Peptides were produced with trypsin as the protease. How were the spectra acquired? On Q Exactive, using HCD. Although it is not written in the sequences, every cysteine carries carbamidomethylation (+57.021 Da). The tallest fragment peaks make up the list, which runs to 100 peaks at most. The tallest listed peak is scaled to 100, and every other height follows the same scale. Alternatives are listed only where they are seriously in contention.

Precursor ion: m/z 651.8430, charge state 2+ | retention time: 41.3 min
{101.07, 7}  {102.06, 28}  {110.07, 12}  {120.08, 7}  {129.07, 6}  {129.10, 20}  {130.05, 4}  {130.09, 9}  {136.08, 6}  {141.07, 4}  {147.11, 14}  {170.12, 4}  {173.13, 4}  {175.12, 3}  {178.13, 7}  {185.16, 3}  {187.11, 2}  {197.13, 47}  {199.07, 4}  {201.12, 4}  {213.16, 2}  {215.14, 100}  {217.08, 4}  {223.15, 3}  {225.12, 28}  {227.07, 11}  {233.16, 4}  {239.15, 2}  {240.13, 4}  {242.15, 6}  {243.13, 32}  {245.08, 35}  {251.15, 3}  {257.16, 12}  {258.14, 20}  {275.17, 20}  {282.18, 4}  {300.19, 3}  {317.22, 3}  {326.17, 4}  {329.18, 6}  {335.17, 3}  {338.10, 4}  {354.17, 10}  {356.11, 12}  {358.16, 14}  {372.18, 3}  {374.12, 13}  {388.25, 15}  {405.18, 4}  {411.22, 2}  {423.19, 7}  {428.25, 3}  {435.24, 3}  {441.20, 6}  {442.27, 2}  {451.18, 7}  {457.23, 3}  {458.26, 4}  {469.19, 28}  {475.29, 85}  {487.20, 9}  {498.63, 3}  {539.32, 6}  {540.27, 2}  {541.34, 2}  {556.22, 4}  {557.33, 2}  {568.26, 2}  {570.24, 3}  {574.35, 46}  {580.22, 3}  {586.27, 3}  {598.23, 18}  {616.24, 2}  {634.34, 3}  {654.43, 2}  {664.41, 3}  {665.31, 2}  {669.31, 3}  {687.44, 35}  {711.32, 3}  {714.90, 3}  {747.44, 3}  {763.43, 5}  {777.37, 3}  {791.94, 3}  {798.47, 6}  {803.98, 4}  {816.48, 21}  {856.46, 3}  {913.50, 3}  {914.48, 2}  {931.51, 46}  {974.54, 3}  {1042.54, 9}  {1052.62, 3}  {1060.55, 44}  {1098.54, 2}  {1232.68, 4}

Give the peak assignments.
101.07 Imm-Q | 102.06 a(1) | 129.10 y(1)-H2O | 130.09 y(1)-NH3 | 147.11 y(1) | 173.13 internal-SL-CO | 185.16 internal-LV-CO | 187.11 internal-VS | 201.12 internal-SL | 213.16 internal-LV | 215.14 a(2) | 217.08 internal-ED-CO | 225.12 b(2)-H2O | 227.07 internal-ED-H2O | 242.15 internal-LQ | 243.13 b(2) | 245.08 internal-ED | 257.16 y(2)-H2O | 258.14 y(2)-NH3 | 275.17 y(2) | 282.18 internal-LVS-H2O | 300.19 internal-LVS | 329.18 internal-SLQ | 354.17 b(3)-H2O | 356.11 internal-EDE-H2O | 358.16 internal-LED | 372.18 b(3) | 374.12 internal-EDE | 388.25 y(3) | 428.25 internal-VSLQ | 457.23 internal-DELV | 458.26 y(4)-NH3 | 469.19 b(4)-H2O | 475.29 y(4) | 487.20 b(4) | 557.33 y(5)-NH3 | 574.35 y(5) | 598.23 b(5)-H2O | 616.24 b(5) | 687.44 y(6) | 711.32 b(6)-H2O | 798.47 y(7)-H2O | 816.48 y(7) | 913.50 y(8)-H2O | 914.48 y(8)-NH3 | 931.51 y(8) | 1042.54 y(9)-H2O | 1060.55 y(9)

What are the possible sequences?
#1 Q[Deamidated]LEDELVSLQK (99%)

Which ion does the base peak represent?
Assignment for m/z 215.14: a(2), i.e. the first 2 residues (QL), charge 1+, minus CO.

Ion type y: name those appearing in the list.
y1, y2, y3, y4, y5, y6, y7, y8 and y9.

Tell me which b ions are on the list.
b2, b3, b4 and b5.